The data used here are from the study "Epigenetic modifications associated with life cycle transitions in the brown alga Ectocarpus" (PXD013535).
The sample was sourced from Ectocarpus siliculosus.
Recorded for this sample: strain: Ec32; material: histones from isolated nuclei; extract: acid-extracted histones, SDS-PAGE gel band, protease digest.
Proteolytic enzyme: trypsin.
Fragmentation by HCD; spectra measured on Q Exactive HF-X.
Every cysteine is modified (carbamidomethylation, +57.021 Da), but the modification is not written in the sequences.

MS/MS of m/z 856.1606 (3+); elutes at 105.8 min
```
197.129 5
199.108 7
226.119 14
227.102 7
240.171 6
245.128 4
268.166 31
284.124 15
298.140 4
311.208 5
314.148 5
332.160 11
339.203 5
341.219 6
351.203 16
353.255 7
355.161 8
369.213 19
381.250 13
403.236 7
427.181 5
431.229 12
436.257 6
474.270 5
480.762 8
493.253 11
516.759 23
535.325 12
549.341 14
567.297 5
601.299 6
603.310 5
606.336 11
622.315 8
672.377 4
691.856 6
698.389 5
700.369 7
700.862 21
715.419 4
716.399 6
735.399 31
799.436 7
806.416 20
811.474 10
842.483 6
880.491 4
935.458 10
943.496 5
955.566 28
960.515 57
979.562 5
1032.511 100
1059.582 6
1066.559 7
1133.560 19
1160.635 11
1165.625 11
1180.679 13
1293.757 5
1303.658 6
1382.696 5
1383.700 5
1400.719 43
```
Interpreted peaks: {"960.515": "y8", "955.566": "b10", "1180.679": "b13", "1160.635": "y10", "480.762": "y8^2", "1059.582": "y9", "716.399": "y6", "474.270": "y4", "1293.757": "b14", "698.389": "y6-H2O", "603.310": "y5", "943.496": "y8-NH3"}
Call: LLGVLAM(+15.99)AAVPAGLITVPFIENVNK
Match confidence: highly likely
Modifications: oxidation on M7
Precursor mass error: -0.2 ppm
Species: Ectocarpus siliculosus
Likely co-fragmented peptide: DAPAPGLIPSFVPGLTPEAEIFNGR [z=3] - b3 284.124, b4 355.161, y4 493.253, y5 606.336, y7 806.416, y8 935.458, y9 1032.511, b11 1066.559, y10 1133.560, b12 1165.625, y12 1303.658, y13 1400.719